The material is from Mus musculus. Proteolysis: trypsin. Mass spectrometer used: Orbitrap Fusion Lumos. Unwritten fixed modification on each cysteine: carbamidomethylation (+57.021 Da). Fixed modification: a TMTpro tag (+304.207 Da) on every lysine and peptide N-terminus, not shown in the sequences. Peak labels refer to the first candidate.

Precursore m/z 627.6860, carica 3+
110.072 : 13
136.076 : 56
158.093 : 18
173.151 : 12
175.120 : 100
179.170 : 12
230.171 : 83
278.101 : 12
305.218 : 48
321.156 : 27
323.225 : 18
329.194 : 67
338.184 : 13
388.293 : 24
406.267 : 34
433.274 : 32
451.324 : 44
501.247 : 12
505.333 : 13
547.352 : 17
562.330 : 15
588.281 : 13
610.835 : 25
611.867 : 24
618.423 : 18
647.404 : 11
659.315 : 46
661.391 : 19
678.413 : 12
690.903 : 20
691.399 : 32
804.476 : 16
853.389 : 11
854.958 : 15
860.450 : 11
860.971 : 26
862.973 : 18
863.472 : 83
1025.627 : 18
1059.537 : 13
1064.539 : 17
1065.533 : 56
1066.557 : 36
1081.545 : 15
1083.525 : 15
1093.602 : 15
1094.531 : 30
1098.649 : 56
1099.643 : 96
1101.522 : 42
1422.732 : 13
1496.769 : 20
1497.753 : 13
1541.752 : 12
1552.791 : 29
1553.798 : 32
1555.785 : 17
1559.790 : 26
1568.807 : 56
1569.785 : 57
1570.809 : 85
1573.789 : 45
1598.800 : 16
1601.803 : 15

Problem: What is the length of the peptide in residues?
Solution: Residue count: 10.

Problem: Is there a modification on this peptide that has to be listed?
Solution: No.

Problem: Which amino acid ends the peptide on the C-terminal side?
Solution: Arginine, i.e. R.

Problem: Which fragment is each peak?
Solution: 136.076 -> Imm-Y, 158.093 -> y1-NH3, 175.120 -> y1, 321.156 -> y2-NH3, 338.184 -> y2, 433.274 -> b1, 501.247 -> y3, 547.352 -> b4^2, 588.281 -> y4, 610.835 -> y7^2, 611.867 -> b5^2, 659.315 -> y5, 661.391 -> b3, 690.903 -> b7^2, 691.399 -> b7^2 13C

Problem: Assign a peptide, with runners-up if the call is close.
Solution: QLDKEASYYR
Conf.: 0.99